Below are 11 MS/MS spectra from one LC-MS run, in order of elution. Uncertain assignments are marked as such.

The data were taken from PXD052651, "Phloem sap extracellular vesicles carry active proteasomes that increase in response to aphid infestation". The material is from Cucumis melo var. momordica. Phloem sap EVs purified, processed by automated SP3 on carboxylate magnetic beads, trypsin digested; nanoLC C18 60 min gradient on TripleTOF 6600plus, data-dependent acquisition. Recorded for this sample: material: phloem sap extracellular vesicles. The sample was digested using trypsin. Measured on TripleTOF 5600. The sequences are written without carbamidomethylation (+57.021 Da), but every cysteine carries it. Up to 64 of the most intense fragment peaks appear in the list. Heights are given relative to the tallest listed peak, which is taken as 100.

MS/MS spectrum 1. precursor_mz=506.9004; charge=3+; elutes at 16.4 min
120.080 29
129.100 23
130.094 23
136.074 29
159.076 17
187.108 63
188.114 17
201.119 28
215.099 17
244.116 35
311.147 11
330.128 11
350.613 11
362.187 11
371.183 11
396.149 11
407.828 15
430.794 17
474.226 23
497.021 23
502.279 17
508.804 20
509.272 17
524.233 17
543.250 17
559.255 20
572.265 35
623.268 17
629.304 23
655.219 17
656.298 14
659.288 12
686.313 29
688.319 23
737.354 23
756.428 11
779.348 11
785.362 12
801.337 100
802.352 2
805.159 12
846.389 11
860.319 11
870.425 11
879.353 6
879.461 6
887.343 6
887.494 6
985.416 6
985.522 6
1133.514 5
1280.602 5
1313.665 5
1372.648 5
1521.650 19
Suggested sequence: no peptide assigned

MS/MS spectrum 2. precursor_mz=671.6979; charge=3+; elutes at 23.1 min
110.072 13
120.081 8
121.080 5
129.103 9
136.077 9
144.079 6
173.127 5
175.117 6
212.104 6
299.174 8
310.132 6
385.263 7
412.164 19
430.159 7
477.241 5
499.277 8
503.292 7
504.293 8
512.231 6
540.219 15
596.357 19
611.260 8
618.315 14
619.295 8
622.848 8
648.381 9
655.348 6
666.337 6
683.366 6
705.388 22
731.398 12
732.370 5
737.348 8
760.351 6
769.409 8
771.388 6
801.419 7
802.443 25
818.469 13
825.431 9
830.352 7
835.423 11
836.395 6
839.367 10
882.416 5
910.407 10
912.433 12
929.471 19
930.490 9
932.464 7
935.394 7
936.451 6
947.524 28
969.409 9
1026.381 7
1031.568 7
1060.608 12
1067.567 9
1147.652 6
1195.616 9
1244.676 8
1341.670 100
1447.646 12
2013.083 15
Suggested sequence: no reliable match

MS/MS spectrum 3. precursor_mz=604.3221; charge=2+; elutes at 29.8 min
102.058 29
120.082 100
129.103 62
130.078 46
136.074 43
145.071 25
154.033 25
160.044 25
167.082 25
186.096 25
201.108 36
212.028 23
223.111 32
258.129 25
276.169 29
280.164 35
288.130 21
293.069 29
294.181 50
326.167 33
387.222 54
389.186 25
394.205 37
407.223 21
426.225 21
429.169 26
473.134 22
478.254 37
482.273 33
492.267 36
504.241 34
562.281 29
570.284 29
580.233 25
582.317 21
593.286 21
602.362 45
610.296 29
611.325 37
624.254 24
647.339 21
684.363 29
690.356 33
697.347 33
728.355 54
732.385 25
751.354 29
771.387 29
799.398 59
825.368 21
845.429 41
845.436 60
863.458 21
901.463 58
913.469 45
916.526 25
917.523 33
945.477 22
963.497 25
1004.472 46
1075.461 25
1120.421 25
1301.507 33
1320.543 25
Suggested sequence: no peptide assigned

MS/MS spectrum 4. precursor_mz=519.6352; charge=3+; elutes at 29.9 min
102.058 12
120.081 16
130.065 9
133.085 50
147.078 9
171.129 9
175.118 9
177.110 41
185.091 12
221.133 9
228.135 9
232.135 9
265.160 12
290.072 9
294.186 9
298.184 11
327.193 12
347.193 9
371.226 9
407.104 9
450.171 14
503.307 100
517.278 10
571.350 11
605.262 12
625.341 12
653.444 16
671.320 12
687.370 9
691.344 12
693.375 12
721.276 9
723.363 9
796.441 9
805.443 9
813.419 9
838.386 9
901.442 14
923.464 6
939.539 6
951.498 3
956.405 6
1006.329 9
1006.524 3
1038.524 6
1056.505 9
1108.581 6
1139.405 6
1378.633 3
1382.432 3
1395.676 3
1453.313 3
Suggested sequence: none found

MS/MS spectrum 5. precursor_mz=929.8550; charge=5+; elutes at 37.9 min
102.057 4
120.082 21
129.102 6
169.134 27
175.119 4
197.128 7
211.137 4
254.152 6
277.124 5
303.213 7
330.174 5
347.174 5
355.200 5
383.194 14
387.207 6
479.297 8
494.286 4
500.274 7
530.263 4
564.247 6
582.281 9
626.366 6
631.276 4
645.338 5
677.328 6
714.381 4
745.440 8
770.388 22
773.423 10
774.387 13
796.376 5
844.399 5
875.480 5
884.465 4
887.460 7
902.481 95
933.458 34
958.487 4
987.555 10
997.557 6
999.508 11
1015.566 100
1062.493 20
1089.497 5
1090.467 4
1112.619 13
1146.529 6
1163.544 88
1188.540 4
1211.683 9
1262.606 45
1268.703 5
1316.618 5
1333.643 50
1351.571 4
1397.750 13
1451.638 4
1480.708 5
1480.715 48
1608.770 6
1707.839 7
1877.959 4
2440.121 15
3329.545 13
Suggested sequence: not identified

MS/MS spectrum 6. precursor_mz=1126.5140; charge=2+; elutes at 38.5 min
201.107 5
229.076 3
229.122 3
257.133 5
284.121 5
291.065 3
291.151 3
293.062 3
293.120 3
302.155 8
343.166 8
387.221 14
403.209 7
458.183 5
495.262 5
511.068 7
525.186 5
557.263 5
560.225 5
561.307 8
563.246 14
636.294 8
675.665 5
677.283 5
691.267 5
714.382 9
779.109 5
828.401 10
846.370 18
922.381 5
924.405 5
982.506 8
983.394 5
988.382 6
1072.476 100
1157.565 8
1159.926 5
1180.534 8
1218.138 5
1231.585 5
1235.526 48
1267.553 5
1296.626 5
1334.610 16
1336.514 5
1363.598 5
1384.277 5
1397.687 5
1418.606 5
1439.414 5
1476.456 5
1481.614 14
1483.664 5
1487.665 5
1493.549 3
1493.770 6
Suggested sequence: INDLDVTM[Oxidation]VYPEPWCMPR [very likely]
Interpreted peaks:
- 343.166: b3
- 403.209: y3
- 458.183: NDLD internal
- 563.246: y4
- 846.370: y6
- 1072.476: y8
- 1180.534: b10
- 1235.526: y9
- 1334.610: y10
- 1481.614: y11

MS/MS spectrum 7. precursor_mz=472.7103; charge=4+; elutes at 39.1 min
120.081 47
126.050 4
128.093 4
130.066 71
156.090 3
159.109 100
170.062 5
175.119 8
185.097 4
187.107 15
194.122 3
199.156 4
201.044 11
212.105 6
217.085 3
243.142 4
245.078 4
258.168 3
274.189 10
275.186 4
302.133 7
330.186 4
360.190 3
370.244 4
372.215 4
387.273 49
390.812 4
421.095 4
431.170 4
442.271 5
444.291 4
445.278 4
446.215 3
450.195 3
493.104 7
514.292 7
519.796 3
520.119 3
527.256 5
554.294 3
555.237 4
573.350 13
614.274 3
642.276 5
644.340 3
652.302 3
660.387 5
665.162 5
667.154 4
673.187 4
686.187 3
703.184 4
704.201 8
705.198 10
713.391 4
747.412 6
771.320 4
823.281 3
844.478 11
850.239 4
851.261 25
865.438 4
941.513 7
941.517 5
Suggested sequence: none found

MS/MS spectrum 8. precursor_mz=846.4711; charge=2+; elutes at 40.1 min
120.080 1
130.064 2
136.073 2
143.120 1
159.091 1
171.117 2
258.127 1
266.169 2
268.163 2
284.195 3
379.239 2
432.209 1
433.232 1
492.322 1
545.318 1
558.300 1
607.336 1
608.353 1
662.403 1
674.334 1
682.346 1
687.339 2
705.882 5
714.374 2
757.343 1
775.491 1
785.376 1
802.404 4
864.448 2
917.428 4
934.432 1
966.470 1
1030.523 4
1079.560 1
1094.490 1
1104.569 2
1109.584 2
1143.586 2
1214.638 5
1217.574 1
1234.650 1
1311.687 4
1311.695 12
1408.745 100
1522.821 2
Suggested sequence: not identified

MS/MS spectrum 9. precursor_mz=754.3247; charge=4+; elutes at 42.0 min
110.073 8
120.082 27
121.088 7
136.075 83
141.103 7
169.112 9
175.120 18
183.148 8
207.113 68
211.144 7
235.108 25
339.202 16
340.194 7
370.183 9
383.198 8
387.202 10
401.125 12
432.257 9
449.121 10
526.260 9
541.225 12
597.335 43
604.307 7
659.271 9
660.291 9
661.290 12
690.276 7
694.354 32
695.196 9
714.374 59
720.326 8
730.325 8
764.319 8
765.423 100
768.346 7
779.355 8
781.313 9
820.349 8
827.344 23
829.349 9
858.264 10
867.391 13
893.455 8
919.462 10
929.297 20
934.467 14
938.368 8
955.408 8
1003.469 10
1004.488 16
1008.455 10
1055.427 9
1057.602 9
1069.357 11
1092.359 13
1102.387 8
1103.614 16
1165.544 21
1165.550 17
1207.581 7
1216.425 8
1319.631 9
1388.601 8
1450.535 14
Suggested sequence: unknown

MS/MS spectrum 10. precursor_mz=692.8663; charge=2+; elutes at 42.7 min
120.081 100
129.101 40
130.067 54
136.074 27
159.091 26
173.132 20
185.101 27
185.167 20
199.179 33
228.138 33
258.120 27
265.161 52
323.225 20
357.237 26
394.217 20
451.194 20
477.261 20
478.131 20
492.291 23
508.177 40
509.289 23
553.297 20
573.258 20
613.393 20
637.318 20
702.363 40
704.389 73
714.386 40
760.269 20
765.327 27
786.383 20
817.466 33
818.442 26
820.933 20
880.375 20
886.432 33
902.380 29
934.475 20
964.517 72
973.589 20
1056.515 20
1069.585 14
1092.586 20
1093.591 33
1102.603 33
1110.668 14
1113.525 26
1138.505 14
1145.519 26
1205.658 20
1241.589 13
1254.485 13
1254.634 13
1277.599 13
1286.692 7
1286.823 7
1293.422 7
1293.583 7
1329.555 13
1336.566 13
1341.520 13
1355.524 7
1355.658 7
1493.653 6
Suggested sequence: unassigned

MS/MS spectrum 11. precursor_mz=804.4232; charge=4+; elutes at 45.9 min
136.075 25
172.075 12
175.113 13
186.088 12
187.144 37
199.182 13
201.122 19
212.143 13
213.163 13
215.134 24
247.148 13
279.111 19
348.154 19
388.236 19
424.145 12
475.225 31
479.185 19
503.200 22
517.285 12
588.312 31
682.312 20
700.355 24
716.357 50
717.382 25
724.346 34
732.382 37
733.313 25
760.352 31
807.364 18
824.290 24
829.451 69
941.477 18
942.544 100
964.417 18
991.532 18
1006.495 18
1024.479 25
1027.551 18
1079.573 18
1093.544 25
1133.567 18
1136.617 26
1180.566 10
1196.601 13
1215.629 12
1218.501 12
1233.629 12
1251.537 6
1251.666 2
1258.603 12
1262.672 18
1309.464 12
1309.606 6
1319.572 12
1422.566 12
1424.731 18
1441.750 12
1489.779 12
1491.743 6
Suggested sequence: unassigned